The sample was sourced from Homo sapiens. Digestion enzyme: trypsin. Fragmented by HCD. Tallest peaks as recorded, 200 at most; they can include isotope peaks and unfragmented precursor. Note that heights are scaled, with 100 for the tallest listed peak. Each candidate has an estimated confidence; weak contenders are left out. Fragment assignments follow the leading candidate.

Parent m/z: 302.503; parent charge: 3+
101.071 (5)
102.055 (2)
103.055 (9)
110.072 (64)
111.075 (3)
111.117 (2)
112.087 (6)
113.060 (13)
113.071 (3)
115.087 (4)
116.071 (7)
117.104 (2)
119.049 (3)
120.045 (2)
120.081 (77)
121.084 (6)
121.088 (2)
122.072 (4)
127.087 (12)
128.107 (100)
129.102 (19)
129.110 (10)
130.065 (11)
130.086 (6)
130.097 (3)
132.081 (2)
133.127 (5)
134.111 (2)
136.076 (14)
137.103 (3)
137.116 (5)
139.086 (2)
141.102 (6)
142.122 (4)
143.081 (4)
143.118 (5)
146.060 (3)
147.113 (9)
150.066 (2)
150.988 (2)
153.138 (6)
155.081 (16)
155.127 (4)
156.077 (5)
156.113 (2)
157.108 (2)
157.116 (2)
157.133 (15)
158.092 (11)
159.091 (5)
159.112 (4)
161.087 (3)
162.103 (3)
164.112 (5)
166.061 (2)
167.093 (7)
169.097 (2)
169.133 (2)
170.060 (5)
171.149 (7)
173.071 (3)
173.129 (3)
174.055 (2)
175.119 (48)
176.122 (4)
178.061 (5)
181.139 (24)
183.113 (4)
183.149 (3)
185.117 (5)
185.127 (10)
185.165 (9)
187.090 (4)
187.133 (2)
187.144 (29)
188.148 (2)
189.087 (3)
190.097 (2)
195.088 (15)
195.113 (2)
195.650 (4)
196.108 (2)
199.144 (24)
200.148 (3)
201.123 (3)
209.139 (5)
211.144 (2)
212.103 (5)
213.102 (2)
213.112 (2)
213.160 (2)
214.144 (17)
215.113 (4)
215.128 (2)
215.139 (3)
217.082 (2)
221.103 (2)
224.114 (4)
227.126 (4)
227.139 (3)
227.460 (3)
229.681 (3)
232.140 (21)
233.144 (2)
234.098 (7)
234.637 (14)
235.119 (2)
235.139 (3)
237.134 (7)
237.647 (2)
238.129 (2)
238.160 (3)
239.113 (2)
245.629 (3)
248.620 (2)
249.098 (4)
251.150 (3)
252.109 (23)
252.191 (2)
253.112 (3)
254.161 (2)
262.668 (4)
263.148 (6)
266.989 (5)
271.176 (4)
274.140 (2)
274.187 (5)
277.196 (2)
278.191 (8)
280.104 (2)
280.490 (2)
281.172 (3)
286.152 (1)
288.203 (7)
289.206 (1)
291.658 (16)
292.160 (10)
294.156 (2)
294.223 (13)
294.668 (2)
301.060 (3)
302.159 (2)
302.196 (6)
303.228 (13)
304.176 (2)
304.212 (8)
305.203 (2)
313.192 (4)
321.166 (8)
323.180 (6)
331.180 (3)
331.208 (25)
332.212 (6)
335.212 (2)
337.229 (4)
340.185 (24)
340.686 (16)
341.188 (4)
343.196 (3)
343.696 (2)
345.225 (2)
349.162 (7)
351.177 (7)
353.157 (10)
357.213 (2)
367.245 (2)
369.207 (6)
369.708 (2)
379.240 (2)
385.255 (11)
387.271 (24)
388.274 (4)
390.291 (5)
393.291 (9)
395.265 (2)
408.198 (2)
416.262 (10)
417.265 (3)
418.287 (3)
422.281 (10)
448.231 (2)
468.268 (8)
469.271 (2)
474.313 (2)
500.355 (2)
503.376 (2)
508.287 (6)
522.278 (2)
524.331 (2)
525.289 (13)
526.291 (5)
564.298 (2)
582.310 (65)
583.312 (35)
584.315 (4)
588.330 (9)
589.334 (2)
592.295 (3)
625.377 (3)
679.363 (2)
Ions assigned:
y1 +R: 175.119
y2 +G: 232.140
y3 +V: 331.208
y4 +H: 468.268
y4++: 234.637
y5 +G: 525.289
y5++: 263.148
y6 +G: 582.310
y6++: 291.658
y7 +P: 679.363
y7++: 340.185
y7+++: 227.126
b2 +(+42.01)-LA: 227.139
y1-H2O: 157.108
y1-NH3: 158.092
y2-NH3: 215.113
a1: 128.107
a2: 199.144
int. PGG: 212.103
int. GGH: 252.109
int. GHV: 294.156
int. PGGH: 349.162
int. GGHV: 351.177
int. PGGHV: 448.231
imm H: 110.072
imm R-NH3: 112.087
imm H isotope: 111.075
a1 isotope: 129.110
y1 isotope: 176.122
a2 isotope: 200.148
y7+++ isotope: 227.460
y2 isotope: 233.144
y4++ isotope: 235.139
int. GGH isotope: 253.112
y6++ isotope: 292.160
y3 isotope: 332.212
y7++ isotope: 340.686
y7++ 2nd isotope: 341.188
y4 isotope: 469.271
y5 isotope: 526.291
y6 isotope: 583.312
y6 2nd isotope: 584.315
Proposed sequence: (+42.01)-LAPGGHVGR
Assignment confidence: 99%
Also possible: none
Molecular formula: C39H64N14O11
Calculated monoisotopic mass: 904.4879 Da
From protein: Large ribosomal subunit protein uL4 (RPL4, P36578)
Protein's organism: Homo sapiens
Order not shown by the fragments: L1-A2